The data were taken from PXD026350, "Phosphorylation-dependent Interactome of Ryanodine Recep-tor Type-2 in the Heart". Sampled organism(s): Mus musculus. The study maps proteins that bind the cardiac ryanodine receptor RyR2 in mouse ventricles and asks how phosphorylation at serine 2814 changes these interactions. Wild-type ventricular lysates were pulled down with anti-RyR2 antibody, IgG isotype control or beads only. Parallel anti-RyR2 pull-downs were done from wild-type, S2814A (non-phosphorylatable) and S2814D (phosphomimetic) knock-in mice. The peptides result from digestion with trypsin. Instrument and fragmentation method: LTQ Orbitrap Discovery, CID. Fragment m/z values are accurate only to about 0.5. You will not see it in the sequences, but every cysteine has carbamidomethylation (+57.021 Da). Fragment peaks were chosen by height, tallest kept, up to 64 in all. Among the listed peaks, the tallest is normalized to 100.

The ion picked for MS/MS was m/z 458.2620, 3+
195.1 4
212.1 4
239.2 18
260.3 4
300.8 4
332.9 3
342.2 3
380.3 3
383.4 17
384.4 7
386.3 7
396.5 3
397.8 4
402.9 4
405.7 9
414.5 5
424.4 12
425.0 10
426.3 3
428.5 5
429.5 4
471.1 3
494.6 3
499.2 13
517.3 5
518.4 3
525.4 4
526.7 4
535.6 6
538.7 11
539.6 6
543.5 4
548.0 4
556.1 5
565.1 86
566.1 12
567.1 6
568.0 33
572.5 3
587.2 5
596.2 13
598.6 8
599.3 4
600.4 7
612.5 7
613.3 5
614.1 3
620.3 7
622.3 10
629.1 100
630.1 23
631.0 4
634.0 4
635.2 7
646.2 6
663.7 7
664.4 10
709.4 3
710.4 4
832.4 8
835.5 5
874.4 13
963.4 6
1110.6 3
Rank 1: THFLPLM(+15.99)EKLK [99%]
Calculated monoisotopic mass: 1371.7584 Da
Error: +4.2 ppm
Intensity explained: 21%
Backbone bonds with an ion: 8 of 10
Observed mass: 1371.764 Da
Stretches of unproven order: E8-K9, L10-K11
Matched peaks: y2 at 260.3 | y4 at 517.3 | y5 at 664.4 | y7 at 874.4 | y9^2 at 568.0 | y10^3 at 425.0 | b2 at 239.2 | b3 at 386.3 | b4 at 499.2 | b5 at 596.2 | b6 at 709.4